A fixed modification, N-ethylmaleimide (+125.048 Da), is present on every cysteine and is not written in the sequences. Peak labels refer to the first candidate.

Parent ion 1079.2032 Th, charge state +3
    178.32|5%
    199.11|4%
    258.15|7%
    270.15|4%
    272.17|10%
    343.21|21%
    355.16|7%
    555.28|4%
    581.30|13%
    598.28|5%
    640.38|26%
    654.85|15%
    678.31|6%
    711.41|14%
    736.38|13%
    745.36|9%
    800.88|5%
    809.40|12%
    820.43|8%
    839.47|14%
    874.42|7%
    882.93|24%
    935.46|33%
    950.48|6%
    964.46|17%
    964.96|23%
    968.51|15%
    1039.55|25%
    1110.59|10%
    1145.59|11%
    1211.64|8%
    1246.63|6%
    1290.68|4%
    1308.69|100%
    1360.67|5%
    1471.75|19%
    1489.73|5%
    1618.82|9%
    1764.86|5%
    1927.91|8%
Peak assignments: y2 = 272.17, y3 = 343.21, y6 = 640.38, y7 = 711.41, y8 = 839.47, y9 = 968.51, y10 = 1039.55, y11 = 1110.59, y12 = 1211.64, y13 = 1308.69, y13++ = 654.85, y14 = 1471.75, y14++ = 736.38, y15 = 1618.82, b2 = 258.15, b5 = 581.30, b8 = 820.43, b9 = 935.46, b11 = 1145.59, b12 = 1246.63, b14 = 1489.73, b14++ = 745.36, b15++ = 809.40, b16 = 1764.86, b16++ = 882.93, b17 = 1927.91, b17++ = 964.46, y13-H2O = 1290.68, b15-NH3++ = 800.88, b16-NH3++ = 874.42, int. TP = 199.11, int. PTA = 270.15, int. PAAD = 355.16, int. PLTNE = 555.28, int. PTAAEQ = 598.28, b17++ iso1 = 964.96
Leading candidate: RTPPEPAADPLTNEQFYPTAAEQAPTVAPR (confident, 99%)
Modified residues: none
Theoretical neutral mass: 3234.5946 Da
Explained intensity: 96%
Observed mass: 3234.588 Da
Residues whose order the peaks leave open: R1-T2, P3-E5, P6-A8, P10-L11, N13-E14, P25-V27, P29-R30

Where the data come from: Organisms in this study: Yarrowia lipolytica and Rhodotorula toruloides. Recorded for this sample: strain: IFO0880; material: cells; method: label-free data-dependent acquisition, Orbitrap Fusion Lumos. Digestion of the proteins employed trypsin. Frag. method: HCD.